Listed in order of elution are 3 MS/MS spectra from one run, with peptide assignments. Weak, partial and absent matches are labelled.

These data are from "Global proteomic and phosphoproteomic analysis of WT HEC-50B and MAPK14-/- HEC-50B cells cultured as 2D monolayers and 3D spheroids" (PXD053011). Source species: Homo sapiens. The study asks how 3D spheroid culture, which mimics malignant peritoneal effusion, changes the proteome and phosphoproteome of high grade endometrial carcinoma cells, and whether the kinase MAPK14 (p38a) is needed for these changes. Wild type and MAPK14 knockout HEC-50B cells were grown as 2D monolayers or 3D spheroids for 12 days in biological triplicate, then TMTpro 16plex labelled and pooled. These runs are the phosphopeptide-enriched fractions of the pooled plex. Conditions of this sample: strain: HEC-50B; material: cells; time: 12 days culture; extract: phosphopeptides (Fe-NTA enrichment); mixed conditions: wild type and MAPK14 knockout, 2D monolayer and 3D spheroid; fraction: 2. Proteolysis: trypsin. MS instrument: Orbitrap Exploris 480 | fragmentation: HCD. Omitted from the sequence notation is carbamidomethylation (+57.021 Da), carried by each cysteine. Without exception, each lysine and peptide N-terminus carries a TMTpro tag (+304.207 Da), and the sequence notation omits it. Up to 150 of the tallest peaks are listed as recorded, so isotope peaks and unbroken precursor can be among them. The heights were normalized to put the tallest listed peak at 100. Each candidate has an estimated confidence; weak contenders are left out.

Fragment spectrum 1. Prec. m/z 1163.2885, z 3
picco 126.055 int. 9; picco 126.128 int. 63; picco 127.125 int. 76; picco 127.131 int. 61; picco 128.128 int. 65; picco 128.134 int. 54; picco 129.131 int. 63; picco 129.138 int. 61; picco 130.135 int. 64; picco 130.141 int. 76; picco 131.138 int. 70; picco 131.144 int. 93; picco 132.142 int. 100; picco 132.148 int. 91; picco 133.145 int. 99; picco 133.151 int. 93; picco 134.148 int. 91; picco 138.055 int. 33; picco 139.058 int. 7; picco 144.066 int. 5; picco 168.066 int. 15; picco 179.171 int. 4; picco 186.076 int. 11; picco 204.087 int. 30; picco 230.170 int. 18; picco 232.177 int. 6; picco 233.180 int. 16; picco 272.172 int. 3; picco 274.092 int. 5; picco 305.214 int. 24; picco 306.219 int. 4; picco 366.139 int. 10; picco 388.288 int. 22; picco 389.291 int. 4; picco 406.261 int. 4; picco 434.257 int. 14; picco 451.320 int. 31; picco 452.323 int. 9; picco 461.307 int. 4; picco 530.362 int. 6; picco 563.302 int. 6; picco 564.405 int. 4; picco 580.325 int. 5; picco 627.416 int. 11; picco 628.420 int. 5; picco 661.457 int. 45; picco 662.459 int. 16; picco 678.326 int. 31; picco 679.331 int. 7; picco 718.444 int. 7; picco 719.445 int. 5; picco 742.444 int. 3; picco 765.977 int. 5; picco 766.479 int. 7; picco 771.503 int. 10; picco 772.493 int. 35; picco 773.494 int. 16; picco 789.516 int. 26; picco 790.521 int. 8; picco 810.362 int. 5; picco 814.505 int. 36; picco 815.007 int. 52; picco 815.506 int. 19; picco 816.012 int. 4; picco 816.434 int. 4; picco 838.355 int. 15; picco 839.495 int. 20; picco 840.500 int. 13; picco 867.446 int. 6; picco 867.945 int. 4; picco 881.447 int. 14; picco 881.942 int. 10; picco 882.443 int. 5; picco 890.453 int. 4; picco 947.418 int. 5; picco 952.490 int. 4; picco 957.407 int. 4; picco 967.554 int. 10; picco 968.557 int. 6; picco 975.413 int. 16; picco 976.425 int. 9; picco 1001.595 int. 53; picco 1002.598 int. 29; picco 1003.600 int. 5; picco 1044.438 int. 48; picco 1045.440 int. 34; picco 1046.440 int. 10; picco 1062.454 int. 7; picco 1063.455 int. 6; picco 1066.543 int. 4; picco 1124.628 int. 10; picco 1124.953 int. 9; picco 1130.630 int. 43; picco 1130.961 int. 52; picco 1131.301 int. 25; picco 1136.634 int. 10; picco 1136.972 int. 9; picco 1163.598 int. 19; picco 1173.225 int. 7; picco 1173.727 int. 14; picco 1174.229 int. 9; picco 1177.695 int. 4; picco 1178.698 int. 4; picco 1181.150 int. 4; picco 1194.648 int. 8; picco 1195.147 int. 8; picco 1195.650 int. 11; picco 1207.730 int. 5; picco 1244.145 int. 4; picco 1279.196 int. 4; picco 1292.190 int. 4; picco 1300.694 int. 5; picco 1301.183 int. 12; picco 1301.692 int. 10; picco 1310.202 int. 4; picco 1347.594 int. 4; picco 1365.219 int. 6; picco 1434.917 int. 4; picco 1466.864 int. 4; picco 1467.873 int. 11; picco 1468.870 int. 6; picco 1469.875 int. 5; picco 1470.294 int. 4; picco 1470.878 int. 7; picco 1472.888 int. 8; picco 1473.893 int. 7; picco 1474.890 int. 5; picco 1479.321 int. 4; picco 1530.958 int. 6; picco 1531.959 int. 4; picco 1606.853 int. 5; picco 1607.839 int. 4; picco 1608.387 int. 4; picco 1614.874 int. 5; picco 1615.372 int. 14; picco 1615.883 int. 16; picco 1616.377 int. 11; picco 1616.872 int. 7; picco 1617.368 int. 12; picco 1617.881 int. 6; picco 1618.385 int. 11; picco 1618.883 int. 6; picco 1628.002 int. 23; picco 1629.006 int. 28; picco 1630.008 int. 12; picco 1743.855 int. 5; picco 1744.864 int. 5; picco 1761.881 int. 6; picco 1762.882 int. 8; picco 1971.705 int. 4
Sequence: EEDCHS[Phospho]PTSKPPKPDQPLK picked at isotope +1
Confidence: 0.90
Alternatives: EEDCHSPTS[Phospho]KPPKPDQPLK picked at isotope +1 (0.05)
PTMs: phosphorylation on S6; Monoisotopic mass: 3485.8372 Da; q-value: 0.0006
Peak annotations, taking the likeliest candidate: 126.128 [reporter] | 127.125 [reporter] | 127.131 [reporter] | 128.128 [reporter] | 128.134 [reporter] | 129.131 [reporter] | 129.138 [reporter] | 130.135 [reporter] | 130.141 [reporter] | 131.138 [reporter] | 131.144 [reporter] | 132.142 [reporter] | 132.148 [reporter] | 133.145 [reporter] | 133.151 [reporter] | 134.148 [reporter] | 305.214 [whole tag] | 306.219 [whole tag+i] | 406.261 [a1] | 434.257 [b1] | 451.320 [y1] | 452.323 [y1+i] | 530.362 [int KP] | 563.302 [b2] | 564.405 [y2] | 627.416 [int KPP] | 628.420 [int KPP+i] | 661.457 [y3] | 662.459 [y3+i] | 678.326 [b3] | 679.331 [b3+i] | 718.444 [int PTSK] | 719.445 [int PTSK+i] | 742.444 [int PKPD] | 765.977 [y8^2] | 766.479 [y8^2+i] | 771.503 [y4-18] | 772.493 [y4-17] | 773.494 [y4-17+i] | 789.516 [y4] | 790.521 [y4+i] | 810.362 [a4] | 814.505 [y9^2] | 815.007 [y9^2+i] | 815.506 [y9^2+2i] | 816.012 [y9^2+3i] | 838.355 [b4] | 839.495 [int PPKPD] | 840.500 [int PPKPD+i] | 881.447 [b10-98^2] | 881.942 [b10-98^2+i] | 882.443 [b10-98^2+2i] | 947.418 [a5] | 957.407 [b5-18] | 967.554 [int PPKPDQ] | 968.557 [int PPKPDQ+i] | 975.413 [b5] | 1001.595 [y6] | 1002.598 [y6+i] | 1003.600 [y6+2i] | 1044.438 [b6-98] | 1045.440 [b6-98+i] | 1046.440 [b6-98+2i] | 1173.225 [y13^2] | 1173.727 [y13^2+i] | 1174.229 [y13^2+2i] | 1194.648 [b13-98^2] | 1195.147 [b13-98^2+i] | 1195.650 [b13-98^2+2i] | 1207.730 [y14-98^2] | 1300.694 [b15-98^2] | 1530.958 [y8] | 1531.959 [y8+i] | 1628.002 [y9] | 1629.006 [y9+i] | 1630.008 [y9+2i] | 1761.881 [b10-98] | 1762.882 [b10-98+i]

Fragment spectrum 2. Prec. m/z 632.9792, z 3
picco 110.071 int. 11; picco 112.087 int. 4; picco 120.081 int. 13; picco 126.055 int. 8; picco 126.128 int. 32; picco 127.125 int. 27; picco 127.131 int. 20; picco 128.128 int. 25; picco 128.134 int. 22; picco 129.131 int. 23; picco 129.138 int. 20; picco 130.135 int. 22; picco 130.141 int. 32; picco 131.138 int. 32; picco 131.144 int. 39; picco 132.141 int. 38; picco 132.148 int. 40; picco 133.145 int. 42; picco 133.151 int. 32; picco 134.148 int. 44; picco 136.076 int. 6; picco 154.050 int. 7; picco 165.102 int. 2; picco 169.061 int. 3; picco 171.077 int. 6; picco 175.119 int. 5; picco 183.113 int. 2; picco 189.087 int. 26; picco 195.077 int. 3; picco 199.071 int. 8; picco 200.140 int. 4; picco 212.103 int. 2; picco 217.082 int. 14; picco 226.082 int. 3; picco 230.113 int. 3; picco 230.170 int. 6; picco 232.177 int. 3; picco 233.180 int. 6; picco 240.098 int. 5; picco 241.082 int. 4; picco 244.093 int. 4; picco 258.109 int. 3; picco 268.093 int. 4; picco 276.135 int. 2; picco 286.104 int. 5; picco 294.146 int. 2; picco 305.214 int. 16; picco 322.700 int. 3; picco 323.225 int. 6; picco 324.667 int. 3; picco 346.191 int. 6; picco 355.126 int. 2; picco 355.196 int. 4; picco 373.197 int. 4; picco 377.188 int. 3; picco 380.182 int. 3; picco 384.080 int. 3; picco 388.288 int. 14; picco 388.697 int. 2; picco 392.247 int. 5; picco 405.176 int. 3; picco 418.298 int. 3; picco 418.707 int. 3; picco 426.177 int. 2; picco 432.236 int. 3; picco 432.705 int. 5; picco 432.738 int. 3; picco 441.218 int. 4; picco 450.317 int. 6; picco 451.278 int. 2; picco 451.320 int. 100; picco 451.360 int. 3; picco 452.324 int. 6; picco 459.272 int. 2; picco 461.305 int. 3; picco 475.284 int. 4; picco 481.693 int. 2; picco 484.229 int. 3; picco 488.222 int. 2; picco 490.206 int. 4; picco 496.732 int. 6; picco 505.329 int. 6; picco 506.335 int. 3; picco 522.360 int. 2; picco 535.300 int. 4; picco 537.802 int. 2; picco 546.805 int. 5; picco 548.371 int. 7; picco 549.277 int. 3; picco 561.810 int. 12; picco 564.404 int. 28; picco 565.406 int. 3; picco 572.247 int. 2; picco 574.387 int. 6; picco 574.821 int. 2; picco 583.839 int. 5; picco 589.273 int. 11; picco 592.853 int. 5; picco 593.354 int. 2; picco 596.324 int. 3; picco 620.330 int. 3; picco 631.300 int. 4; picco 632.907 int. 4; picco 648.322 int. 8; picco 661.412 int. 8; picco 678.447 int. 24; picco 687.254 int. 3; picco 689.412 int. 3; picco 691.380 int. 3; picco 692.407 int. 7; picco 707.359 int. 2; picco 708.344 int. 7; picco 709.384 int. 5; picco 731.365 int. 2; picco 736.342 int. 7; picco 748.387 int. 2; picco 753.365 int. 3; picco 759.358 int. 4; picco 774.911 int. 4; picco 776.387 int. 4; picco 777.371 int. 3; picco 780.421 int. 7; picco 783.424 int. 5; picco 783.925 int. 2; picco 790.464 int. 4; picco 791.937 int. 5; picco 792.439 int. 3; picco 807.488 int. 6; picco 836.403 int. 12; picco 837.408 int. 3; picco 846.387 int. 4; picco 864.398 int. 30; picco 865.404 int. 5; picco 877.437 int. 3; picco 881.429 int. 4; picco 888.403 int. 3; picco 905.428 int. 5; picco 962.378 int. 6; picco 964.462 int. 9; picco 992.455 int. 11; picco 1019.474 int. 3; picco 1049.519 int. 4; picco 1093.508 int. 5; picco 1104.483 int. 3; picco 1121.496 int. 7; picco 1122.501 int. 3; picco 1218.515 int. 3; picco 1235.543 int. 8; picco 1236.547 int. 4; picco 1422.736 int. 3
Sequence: LRSY[Phospho]SAGEASEVSR picked at isotope +1
Confidence: 0.40
Alternatives: LRS[Phospho]YSAGEASEVSR picked at isotope +1 (0.05); something else (0.55)
Peak annotations, taking the likeliest candidate: 112.087 [imm. R-17] | 126.128 [reporter] | 127.125 [reporter] | 127.131 [reporter] | 128.128 [reporter] | 128.134 [reporter] | 129.131 [reporter] | 129.138 [reporter] | 130.135 [reporter] | 130.141 [reporter] | 131.138 [reporter] | 131.144 [reporter] | 132.141 [reporter] | 132.148 [reporter] | 133.145 [reporter] | 133.151 [reporter] | 134.148 [reporter] | 136.076 [imm. Y] | 175.119 [y1] | 305.214 [whole tag] | 322.700 [b3-17^2] | 324.667 [y6^2] | 380.182 [y7-18^2] | 418.298 [b1] | 488.222 [y10-17^2] | 496.732 [y10^2] | 574.387 [b2] | 631.300 [y6-17] | 648.322 [y6] | 759.358 [y7-18] | 777.371 [y7] | 888.403 [y9-17] | 905.428 [y9] | 992.455 [y10]

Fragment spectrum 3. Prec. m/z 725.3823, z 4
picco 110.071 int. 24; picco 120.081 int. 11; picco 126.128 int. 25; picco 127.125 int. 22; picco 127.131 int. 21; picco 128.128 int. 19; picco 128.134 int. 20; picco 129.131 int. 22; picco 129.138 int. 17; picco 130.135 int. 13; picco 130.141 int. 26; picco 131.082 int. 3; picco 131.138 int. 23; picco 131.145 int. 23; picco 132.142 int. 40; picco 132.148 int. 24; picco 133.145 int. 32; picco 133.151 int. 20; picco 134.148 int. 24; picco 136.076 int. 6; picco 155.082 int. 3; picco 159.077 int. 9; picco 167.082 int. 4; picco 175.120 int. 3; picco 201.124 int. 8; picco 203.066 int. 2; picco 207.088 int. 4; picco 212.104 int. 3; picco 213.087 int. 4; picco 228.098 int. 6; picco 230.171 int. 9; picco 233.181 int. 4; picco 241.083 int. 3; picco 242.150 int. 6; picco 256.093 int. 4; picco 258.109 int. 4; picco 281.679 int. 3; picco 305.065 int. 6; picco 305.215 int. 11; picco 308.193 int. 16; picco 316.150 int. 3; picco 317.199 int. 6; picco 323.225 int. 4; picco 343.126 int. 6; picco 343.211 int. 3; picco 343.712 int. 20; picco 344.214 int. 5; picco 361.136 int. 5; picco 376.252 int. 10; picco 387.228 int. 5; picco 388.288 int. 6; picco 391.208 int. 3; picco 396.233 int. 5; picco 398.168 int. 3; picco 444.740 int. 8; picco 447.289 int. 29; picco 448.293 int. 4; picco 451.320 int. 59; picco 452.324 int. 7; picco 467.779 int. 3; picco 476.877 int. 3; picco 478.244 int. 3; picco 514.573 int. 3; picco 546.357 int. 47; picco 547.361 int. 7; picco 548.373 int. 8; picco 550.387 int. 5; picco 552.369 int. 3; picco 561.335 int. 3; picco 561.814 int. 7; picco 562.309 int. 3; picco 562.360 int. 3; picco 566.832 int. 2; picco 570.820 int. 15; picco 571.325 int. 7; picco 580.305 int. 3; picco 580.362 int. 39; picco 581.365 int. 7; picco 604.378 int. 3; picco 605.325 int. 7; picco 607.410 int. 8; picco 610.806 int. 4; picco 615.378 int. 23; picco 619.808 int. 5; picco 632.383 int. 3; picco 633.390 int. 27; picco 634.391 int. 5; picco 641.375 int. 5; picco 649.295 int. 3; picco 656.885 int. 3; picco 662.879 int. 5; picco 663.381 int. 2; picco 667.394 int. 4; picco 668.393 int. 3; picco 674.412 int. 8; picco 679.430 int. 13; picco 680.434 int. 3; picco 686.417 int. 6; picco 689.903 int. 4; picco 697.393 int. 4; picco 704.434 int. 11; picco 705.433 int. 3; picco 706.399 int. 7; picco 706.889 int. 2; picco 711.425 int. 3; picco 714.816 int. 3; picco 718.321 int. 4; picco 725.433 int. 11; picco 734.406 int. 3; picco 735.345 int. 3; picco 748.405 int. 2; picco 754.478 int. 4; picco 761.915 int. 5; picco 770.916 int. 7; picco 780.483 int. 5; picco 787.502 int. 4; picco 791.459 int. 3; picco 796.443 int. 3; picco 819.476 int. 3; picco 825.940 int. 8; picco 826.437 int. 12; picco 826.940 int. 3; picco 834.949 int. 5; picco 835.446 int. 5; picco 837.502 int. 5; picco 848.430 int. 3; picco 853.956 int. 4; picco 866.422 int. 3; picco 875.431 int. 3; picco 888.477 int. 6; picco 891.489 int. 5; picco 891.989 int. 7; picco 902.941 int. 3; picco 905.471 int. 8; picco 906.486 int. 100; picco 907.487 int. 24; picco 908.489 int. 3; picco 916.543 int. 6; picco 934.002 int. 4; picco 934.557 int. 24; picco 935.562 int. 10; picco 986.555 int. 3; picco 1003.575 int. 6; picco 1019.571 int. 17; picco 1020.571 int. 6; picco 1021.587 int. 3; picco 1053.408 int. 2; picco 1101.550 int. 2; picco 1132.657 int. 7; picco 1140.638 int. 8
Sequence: AAVSASDILQESAIHS[Phospho]PGTVEK
Confidence: 0.99
Alternatives: -
PTMs: phosphorylation on S16; Monoisotopic mass: 2897.5033 Da; Mass error: -1.1 ppm; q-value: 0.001
Peak annotations: 110.071 [imm. H] | 126.128 [reporter] | 127.125 [reporter] | 127.131 [reporter] | 128.128 [reporter] | 128.134 [reporter] | 129.131 [reporter] | 129.138 [reporter] | 130.135 [reporter] | 130.141 [reporter] | 131.082 [int SA-28] | 131.138 [reporter] | 131.145 [reporter] | 132.142 [reporter] | 132.148 [reporter] | 133.145 [reporter] | 133.151 [reporter] | 134.148 [reporter] | 155.082 [int PG] | 159.077 [int SA] | 201.124 [int TV] | 203.066 [int SD] | 242.150 [int LQ] | 258.109 [int QE] | 281.679 [y2-18^2] | 305.065 [int HS[Phospho]] | 305.215 [whole tag] | 316.150 [int SDI] | 361.136 [int SASD] | 376.252 [b1] | 447.289 [b2] | 448.293 [b2+i] | 451.320 [y1] | 452.324 [y1+i] | 467.779 [y6^2] | 546.357 [b3] | 547.361 [b3+i] | 570.820 [y8-98^2] | 571.325 [y8-98^2+i] | 580.362 [y2] | 581.365 [y2+i] | 610.806 [y8-18^2] | 615.378 [b4-18] | 619.808 [y8^2] | 633.390 [b4] | 634.391 [b4+i] | 662.879 [y10-98^2] | 663.381 [y10-98^2+i] | 679.430 [y3] | 680.434 [y3+i] | 686.417 [b5-18] | 706.399 [y11-98^2] | 770.916 [y12-98^2] | 780.483 [y4] | 791.459 [b6] | 834.949 [y13-98^2] | 835.446 [y13-98^2+i] | 837.502 [y5] | 875.431 [y13-17^2] | 888.477 [b7-18] | 891.489 [y14-98^2] | 891.989 [y14-98^2+i] | 906.486 [b7] | 907.487 [b7+i] | 908.489 [b7+2i] | 916.543 [y6-18] | 934.002 [b16-98^2] | 934.557 [y6] | 935.562 [y6+i] | 1003.575 [y7-98] | 1019.571 [b8] | 1020.571 [b8+i] | 1101.550 [y7] | 1132.657 [b9] | 1140.638 [y8-98]